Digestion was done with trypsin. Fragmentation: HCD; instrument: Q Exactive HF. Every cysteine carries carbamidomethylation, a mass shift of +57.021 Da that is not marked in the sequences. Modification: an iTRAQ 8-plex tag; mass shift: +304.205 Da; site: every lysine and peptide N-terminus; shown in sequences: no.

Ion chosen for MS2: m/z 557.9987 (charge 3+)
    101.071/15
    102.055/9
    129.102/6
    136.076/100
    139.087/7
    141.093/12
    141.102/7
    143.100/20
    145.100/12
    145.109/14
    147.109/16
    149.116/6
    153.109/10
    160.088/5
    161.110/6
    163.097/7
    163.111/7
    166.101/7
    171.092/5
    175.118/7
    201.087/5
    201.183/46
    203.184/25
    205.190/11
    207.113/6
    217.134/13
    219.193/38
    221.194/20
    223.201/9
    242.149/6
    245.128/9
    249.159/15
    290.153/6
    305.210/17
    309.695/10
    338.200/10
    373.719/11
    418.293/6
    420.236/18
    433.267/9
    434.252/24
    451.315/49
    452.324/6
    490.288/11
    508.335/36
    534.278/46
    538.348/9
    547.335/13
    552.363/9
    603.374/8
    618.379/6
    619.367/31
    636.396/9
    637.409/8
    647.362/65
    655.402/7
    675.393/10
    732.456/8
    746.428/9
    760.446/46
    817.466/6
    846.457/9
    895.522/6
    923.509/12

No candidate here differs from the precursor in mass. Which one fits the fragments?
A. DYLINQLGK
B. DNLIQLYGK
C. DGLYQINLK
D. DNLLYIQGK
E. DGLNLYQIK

(D)
Matched b and y fragment ions: 4 for A, 6 for B, 2 for C, 8 for D and 3 for E.

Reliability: 0.99
Labelled peaks:
immonium Q: 101.071
immonium Y: 136.076
internal-IQ: 242.149
tag ion: 305.210
b1: 420.236
y1: 451.315
y2: 508.335
b2: 534.278
y3-H2O: 618.379
a3: 619.367
y3: 636.396
b3: 647.362
y4-NH3: 732.456
b4: 760.446
b5: 923.509